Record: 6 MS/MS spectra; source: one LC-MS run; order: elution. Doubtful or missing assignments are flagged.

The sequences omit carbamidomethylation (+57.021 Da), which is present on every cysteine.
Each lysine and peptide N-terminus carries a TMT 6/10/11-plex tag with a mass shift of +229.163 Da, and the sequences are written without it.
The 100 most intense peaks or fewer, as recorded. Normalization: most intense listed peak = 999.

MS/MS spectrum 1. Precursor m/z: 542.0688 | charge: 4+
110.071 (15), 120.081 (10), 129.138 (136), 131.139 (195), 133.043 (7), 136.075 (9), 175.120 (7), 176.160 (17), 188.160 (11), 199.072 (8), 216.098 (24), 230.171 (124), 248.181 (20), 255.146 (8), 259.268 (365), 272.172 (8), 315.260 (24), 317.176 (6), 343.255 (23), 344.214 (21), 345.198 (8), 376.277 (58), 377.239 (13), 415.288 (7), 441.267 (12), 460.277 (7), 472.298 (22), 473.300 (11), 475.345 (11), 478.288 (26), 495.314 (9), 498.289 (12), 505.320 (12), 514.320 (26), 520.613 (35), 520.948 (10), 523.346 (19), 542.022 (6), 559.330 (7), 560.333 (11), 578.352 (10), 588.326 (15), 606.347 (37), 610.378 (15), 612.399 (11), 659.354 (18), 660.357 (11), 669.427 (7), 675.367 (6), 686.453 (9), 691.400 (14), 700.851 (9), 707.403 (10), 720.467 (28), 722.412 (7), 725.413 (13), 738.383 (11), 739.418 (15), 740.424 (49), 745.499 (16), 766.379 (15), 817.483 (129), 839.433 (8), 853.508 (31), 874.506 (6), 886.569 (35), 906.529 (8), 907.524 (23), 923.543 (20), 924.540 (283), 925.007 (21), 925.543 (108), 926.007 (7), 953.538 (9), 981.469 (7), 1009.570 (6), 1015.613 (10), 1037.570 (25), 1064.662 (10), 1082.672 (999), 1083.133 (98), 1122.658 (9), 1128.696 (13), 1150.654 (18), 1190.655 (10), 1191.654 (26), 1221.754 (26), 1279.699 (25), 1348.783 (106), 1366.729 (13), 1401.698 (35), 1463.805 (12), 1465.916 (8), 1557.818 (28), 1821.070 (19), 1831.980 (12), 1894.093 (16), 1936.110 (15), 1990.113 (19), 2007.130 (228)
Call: DKN[Deamidated]GYLESLGKPR
Confidence: probable
Alternative assignments: -
Bonds covered: 11 of 12
Order taken from the database: G10-K11
Fragment assignments: 129.138: reporter ion, 131.139: reporter ion, 136.075: imm. Y, 175.120: y1, 230.171: tag ion, 255.146: y2-NH3, 272.172: y2, 345.198: b1, 612.399: y3-NH3, 669.427: y4-NH3, 686.453: y4, 817.483: b3, 874.506: b4, 886.569: y6, 1009.570: a5, 1015.613: y7, 1037.570: b5, 1083.133: prec 2+, 1122.658: a6, 1128.696: y8, 1150.654: b6, 1279.699: b7, 1348.783: y10, 1366.729: b8, 1463.805: y11, 1821.070: y12, 1894.093: b11

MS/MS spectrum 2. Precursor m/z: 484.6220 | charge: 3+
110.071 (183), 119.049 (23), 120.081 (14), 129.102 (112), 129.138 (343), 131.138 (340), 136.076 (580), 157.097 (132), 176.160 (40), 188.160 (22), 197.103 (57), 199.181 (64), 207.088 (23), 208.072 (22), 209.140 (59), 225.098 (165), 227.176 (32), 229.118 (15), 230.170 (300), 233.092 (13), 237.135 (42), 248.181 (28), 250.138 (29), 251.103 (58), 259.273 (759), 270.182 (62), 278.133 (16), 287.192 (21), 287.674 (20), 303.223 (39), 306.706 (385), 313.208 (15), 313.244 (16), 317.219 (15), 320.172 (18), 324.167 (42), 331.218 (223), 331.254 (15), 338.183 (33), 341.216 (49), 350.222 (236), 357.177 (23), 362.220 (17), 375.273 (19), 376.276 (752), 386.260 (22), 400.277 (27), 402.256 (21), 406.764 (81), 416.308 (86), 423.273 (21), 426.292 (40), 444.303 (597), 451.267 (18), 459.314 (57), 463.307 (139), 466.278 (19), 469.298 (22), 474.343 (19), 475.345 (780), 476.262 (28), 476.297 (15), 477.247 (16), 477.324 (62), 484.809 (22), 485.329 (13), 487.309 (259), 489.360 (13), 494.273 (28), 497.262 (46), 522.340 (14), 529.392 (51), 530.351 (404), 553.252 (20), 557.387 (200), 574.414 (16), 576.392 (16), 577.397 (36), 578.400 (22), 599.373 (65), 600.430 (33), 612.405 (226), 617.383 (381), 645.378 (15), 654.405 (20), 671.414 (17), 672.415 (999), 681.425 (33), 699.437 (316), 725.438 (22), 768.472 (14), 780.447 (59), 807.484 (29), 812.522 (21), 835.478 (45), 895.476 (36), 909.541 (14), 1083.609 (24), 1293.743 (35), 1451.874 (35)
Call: no peptide assigned

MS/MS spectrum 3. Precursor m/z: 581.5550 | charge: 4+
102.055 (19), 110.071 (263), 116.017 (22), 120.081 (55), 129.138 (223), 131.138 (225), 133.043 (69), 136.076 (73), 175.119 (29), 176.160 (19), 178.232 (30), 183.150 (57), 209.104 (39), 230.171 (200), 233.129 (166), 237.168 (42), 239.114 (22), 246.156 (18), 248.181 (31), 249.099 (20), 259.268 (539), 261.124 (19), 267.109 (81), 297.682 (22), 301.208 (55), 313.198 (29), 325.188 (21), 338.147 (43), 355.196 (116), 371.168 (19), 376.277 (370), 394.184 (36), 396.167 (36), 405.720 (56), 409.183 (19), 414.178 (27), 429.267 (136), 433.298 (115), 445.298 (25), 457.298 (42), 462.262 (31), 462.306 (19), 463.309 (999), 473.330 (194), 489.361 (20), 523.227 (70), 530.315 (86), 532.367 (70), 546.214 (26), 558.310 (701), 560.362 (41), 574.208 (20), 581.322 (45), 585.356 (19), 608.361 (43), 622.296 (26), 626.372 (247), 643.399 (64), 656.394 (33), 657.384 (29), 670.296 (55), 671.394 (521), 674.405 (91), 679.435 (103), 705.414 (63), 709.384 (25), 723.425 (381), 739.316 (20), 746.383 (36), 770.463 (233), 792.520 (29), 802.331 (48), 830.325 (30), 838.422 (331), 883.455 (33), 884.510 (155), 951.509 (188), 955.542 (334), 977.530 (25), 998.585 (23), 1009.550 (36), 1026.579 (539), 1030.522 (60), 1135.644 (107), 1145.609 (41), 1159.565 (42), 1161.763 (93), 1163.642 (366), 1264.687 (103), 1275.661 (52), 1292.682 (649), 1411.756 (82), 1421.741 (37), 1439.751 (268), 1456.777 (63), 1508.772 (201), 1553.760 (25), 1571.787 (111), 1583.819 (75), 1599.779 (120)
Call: AQELVNAAHEFCPYSK isolated at M+1
Confidence: secure
Alternative assignments: -
Bonds covered: 15 of 15
Order taken from the database: none
Fragment assignments: 102.055: imm. E, 110.071: imm. H, 120.081: imm. F, 129.138: reporter ion, 131.138: reporter ion, 133.043: imm. C(cam), 136.076: imm. Y, 209.104: AH internal, 230.171: tag ion, 233.129: PY-CO internal, 239.114: HE-CO internal, 249.099: HE-H2O internal, 261.124: PY internal, 267.109: HE internal, 301.208: b1, 338.147: AHE internal, 376.277: y1, 394.184: NAAH internal, 396.167: HEF-H2O internal, 409.183: AAHE internal, 414.178: HEF internal, 429.267: b2, 445.298: y2-H2O, 463.309: y2, 530.315: a3, 558.310: b3, 574.208: HEFC internal, 608.361: y3-H2O, 626.372: y3, 643.399: a4, 671.394: b4, 705.414: y4-H2O, 723.425: y4, 770.463: b5, 883.455: y5, 884.510: b6, 955.542: b7, 998.585: a8, 1009.550: b8-NH3, 1026.579: b8, 1030.522: y6, 1135.644: a9, 1159.565: y7, 1163.642: b9, 1264.687: a10, 1275.661: b10-NH3, 1292.682: b10, 1411.756: a11, 1421.741: b11-H2O, 1439.751: b11, 1571.787: a12, 1599.779: b12

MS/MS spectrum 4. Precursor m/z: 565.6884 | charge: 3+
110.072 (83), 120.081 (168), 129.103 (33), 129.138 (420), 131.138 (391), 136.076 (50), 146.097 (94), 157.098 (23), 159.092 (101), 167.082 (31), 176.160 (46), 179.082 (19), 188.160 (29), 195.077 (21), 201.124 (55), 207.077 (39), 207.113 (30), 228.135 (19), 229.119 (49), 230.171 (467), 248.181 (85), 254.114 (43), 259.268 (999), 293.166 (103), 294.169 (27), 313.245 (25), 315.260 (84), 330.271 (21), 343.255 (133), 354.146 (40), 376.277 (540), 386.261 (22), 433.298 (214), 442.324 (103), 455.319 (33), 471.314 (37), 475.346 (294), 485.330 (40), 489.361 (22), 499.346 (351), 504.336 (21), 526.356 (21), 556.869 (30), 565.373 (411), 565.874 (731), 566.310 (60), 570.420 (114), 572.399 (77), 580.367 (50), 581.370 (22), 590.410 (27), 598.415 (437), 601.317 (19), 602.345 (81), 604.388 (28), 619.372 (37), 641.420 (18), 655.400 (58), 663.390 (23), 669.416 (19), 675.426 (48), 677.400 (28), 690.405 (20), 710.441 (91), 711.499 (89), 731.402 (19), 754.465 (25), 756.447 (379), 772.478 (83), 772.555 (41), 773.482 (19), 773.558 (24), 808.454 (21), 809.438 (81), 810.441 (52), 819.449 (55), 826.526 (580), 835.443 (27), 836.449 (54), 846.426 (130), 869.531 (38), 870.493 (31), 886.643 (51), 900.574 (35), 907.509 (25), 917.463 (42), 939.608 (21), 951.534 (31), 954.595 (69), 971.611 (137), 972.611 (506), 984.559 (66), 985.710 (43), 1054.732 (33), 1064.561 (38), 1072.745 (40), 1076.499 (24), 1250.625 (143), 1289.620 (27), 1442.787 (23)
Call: IVGVLDIDS[Dehydrated]PVK
Confidence: favoured
Alternative assignments: IVGVLDID[Dehydrated]SPVK - outside chance
The site of the modification is ambiguous.
Fragment assignments for the leading candidate: 129.138: reporter ion, 131.138: reporter ion, 230.171: tag ion, 315.260: a1, 343.255: b1, 376.277: y1, 442.324: b2, 475.346: y2, 499.346: b3, 570.420: a4, 572.399: y3, 598.415: b4, 641.420: y4, 711.499: b5, 756.447: y5, 826.526: b6, 869.531: y6, 939.608: b7, 984.559: y7

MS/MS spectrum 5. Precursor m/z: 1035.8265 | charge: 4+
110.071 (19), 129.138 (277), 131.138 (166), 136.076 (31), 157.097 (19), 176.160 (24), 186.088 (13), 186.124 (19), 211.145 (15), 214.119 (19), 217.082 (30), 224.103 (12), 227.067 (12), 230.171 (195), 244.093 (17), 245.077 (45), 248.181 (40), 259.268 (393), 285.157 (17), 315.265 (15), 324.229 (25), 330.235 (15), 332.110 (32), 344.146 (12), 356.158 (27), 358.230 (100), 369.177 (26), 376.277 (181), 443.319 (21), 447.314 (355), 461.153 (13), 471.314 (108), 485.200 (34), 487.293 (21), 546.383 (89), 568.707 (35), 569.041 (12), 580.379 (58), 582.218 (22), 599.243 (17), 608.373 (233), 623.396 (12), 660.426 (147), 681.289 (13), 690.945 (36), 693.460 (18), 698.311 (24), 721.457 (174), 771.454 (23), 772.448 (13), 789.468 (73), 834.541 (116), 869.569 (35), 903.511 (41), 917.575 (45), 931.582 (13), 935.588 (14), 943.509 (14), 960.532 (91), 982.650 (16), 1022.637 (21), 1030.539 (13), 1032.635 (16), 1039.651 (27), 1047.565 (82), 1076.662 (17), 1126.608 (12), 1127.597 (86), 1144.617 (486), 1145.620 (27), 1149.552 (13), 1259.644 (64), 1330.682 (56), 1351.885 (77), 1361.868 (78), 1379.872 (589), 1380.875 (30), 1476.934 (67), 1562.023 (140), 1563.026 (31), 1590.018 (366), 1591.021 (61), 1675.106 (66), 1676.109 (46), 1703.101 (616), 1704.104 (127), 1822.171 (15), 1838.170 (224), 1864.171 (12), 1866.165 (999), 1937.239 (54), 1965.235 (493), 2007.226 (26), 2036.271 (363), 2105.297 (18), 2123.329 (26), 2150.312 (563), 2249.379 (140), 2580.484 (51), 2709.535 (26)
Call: QLHLLTSKPILYVANVSEDEVADPSGNENVAK isolated at M+2
Confidence: secure
Alternative assignments: -
Bonds covered: 28 of 31
Order taken from the database: S7-K8, S17-D19
Fragment assignments: 110.071: imm. H, 129.138: reporter ion, 131.138: reporter ion, 136.076: imm. Y, 186.088: AN internal, 186.124: NV-CO internal, 211.145: PI internal, 214.119: NV internal, 217.082: SE internal, 227.067: ED-H2O internal, 230.171: tag ion, 244.093: NE internal, 245.077: ED internal, 285.157: VAN internal, 324.229: PIL internal, 330.235: a1, 332.110: SED internal, 344.146: DEV internal, 356.158: PSGN internal, 358.230: b1, 376.277: y1, 443.319: a2, 447.314: y2, 461.153: SEDE internal, 471.314: b2, 485.200: PSGNE internal, 487.293: PILY internal, 546.383: y3, 580.379: a3, 599.243: PSGNEN internal, 608.373: b3, 660.426: y4, 693.460: a4, 721.457: b4, 771.454: y5-H2O, 772.448: y5-NH3, 789.468: y5, 834.541: b5, 903.511: y6, 917.575: b6-H2O, 935.588: b6, 943.509: y7-NH3, 960.532: y7, 1030.539: y8-NH3, 1047.565: y8, 1126.608: y9-H2O, 1127.597: y9-NH3, 1144.617: y9, 1145.620: y9 M+1, 1259.644: y10, 1330.682: y11, 1351.885: a8, 1361.868: b8-H2O, 1379.872: b8, 1380.875: b8 M+1, 1476.934: b9, 1562.023: a10, 1563.026: a10 M+1, 1590.018: b10, 1591.021: b10 M+1, 1675.106: a11, 1676.109: a11 M+1, 1703.101: b11, 1704.104: b11 M+1, 1838.170: a12, 1866.165: b12, 1937.239: a13, 1965.235: b13, 2036.271: b14, 2150.312: b15, 2249.379: b16, 2580.484: b19, 2709.535: b20

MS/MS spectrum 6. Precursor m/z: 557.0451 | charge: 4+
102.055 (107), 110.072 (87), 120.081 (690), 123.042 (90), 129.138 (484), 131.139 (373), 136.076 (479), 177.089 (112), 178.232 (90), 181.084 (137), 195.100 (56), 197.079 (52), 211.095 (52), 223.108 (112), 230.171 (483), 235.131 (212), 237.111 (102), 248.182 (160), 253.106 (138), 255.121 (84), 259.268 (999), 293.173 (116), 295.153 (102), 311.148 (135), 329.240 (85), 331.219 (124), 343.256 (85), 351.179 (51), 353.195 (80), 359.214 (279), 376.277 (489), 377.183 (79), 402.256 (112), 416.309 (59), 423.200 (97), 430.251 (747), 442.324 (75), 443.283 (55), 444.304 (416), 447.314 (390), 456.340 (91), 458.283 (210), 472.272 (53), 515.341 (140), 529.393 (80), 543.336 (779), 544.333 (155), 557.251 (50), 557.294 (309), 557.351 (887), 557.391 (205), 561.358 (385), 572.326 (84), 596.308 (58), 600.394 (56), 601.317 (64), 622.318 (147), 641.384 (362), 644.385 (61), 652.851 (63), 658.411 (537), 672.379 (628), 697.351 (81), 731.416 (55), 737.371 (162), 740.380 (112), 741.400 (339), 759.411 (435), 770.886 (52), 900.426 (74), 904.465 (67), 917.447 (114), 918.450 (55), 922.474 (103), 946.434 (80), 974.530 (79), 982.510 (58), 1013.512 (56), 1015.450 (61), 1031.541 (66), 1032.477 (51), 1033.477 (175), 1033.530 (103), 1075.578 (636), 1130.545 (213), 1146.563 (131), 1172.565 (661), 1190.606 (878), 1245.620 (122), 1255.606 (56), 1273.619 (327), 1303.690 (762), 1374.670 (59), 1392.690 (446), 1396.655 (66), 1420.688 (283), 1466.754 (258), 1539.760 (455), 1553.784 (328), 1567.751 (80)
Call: EALESYIDTFFPNAK + a sodium ion in place of a proton (+21.982 Da) (site open)
Confidence: probable
Alternative assignments: -
Fragment assignments: 102.055: imm. E, 120.081: imm. F, 129.138: reporter ion, 131.139: reporter ion, 136.076: imm. Y, 230.171: tag ion, 331.219: a1, 359.214: b1, 376.277: y1, 402.256: a2, 430.251: b2, 447.314: y2, 515.341: a3, 543.336: b3, 561.358: y3, 641.384: y4-NH3, 644.385: a4, 658.411: y4, 672.379: b4, 731.416: a5, 741.400: b5-H2O, 759.411: b5, 904.465: b6-H2O, 922.474: b6, 1172.565: b8, 1190.606: y8, 1245.620: a9, 1255.606: b9-H2O, 1273.619: b9, 1303.690: y9, 1392.690: a10, 1420.688: b10, 1466.754: y10, 1539.760: a11, 1553.784: y11, 1567.751: b11

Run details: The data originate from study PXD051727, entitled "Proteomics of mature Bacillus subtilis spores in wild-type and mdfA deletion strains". Sample from Bacillus subtilis PY79. Conditions of this sample: strain: PY79; material: mature spores; extract: high pH reversed-phase peptide fraction; fraction: 5. Digestion enzyme: trypsin. Measurements were performed with Orbitrap Fusion as the instrument.